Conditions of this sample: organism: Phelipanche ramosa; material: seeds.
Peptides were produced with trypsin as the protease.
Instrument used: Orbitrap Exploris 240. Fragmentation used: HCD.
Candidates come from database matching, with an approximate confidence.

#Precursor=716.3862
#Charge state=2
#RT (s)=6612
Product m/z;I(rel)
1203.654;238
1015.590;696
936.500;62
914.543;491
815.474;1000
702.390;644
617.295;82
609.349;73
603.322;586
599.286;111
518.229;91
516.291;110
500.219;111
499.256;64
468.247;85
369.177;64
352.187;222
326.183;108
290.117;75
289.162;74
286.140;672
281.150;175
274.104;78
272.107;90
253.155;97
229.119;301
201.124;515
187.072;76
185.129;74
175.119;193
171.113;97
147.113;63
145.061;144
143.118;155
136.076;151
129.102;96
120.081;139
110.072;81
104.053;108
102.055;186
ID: DLGMTVLVSQVNR (firm, 99%)
Chemical formula: C60H106N18O20S
Mass error: +1.9 ppm
Backbone bonds with an ion: 10 of 12
Stretches of unproven order: D1-L2, Q10-V11
Matched peaks:
M immonium	104.053
int(LG-CO)	143.118
int(LG)	171.113
y1	175.119
a2	201.124
b2	229.119
int(GMT-H2O)	272.107
b3	286.140
y2	289.162
int(GMT)	290.117
b5-H2O	500.219
y4	516.291
b5	518.229
b6-H2O	599.286
y5	603.322
b6	617.295
y6	702.390
y7	815.474
y8	914.543
y9	1015.590
y11	1203.654